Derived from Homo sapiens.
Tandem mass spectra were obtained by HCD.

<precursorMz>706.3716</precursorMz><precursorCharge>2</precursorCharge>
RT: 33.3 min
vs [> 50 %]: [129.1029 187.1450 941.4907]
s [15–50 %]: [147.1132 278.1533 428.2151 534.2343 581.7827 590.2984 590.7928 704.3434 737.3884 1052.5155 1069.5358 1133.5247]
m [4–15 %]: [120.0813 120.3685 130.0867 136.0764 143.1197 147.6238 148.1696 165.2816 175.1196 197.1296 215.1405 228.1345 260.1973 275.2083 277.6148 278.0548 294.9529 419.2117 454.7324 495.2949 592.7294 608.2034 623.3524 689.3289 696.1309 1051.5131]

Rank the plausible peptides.
TLQQGFNQGYKK
Match probability: 99%

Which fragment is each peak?
120.08 -> imm F | 129.10 -> y1-H2O | 130.09 -> y1-NH3 | 136.08 -> imm Y | 147.11 -> y1 | 187.15 -> a2 | 197.13 -> b2-H2O | 215.14 -> b2 | 275.21 -> y2 | 495.29 -> y4 | 590.79 -> y10-NH3^2+ | 623.35 -> y5 | 737.39 -> y6 | 941.49 -> y8 | 1052.52 -> y9-NH3 | 1069.54 -> y9

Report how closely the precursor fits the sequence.
A theoretical m/z of 706.3701 puts the error at +2.2 ppm.

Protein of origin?
Protein YAE1 homolog (YAE1, Q9NRH1), residues 57 to 68.